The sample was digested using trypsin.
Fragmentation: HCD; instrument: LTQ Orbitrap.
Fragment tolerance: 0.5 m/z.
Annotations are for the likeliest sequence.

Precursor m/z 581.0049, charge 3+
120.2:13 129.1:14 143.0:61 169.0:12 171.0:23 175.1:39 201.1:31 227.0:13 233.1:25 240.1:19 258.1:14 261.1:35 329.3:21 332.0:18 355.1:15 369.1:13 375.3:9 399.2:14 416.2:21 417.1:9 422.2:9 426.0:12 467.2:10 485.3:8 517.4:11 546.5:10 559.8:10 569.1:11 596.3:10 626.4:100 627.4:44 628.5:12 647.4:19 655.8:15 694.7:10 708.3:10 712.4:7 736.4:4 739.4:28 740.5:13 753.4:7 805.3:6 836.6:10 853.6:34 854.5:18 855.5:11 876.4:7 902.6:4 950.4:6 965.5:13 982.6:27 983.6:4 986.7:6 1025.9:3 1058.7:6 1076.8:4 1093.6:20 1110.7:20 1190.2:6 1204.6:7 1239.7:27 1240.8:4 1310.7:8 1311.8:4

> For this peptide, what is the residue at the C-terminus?
It is arginine (R).

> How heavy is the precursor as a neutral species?
That works out to 1739.993 Da: (m/z − 1.00728) × 3.

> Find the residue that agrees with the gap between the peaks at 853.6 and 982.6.
Taking the difference yields 129.0, in agreement with glutamate (E), residue mass 129.0.

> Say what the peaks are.
175.1  y1 +R
416.2  y3 +LK
626.4  y5 +PI
739.4  y6 +I
853.6  y7 +N
982.6  y8 +E
1110.7  y9 +Q
1239.7  y10 +E
1310.7  y11 +A
655.8  y11^2+
712.4  y12^2+ +L
171.0  b2 +AV
399.2  y3-NH3
965.5  y8-NH3
1093.6  y9-NH3
143.0  a2
120.2  immonium F
627.4  y5 isotope
740.5  y6 isotope
854.5  y7 isotope
983.6  y8 isotope
1240.8  y10 isotope
1311.8  y11 isotope

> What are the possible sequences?
AVFLAEQENIPILKR - 99%

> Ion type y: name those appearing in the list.
y1, y3, y5, y6, y7, y8, y9, y10, y11 and y12.

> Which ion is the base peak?
m/z 626.4 is assigned as y5, that is, the last 5 residues (PILKR), charge 1+.

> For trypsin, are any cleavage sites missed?
The missed-cleavage count is 1, with no cut after K14.

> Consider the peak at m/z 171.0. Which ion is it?
At m/z 171.0: b2, corresponding to the first 2 residues (AV), charge 1+.